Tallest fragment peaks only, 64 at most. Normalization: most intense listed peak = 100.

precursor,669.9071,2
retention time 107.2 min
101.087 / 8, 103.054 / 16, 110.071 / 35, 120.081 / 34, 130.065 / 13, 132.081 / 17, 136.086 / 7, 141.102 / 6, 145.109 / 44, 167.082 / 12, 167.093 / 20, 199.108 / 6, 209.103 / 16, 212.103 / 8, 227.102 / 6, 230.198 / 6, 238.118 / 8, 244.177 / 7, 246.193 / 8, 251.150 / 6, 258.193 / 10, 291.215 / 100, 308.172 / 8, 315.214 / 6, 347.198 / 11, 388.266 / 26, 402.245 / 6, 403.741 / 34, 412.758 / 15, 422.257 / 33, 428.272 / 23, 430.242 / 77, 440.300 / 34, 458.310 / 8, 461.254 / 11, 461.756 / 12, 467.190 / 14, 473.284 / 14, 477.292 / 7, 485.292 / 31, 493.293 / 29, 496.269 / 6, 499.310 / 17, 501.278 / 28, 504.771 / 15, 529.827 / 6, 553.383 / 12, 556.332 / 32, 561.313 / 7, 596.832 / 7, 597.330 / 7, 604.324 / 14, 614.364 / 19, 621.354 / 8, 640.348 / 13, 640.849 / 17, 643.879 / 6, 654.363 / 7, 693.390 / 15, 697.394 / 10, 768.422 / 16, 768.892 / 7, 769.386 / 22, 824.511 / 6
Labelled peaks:
291.215	y1+
422.257	y2+
493.293	y3+
621.354	y4+
768.422	y5+
258.193	b1+
458.310	b3+
604.324	y4-NH3+
440.300	b3-H2O+
553.383	b4-H2O+
230.198	a1+
120.081	imm F
145.109	tag ion
Likeliest peptide: [iTRAQ4plex]-LISLFQAMK[iTRAQ4plex]
Probability: 0.99
Mods: an iTRAQ 4-plex tag on the N-terminus and an iTRAQ 4-plex tag on K9; Elemental formula: C57[13C]6H107N13[15N]2O14S; Calculated monoisotopic mass: 1337.7985 Da; Protein match: Plectin (PLEC, Q15149); Organism: Homo sapiens; Measured neutral mass: 1337.800 Da

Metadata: In terms of species, the sample is from Homo sapiens. The study examines the proteomic basis of intracranial aneurysm formation, rupture and subsequent cerebral vasospasm. Pooled brain vessel tissue and serum from three patient subgroups with intracranial aneurysm and a control group without cerebrovascular disorder were compared by iTRAQ labelling, with each run holding all four groups. Conditions of this sample: material: brain vessel tissue; groups in itraq mix: control and three intracranial aneurysm subgroups (pooled). Proteins were proteolysed with trypsin. Acquisition details: instrument LTQ Orbitrap, fragmentation HCD.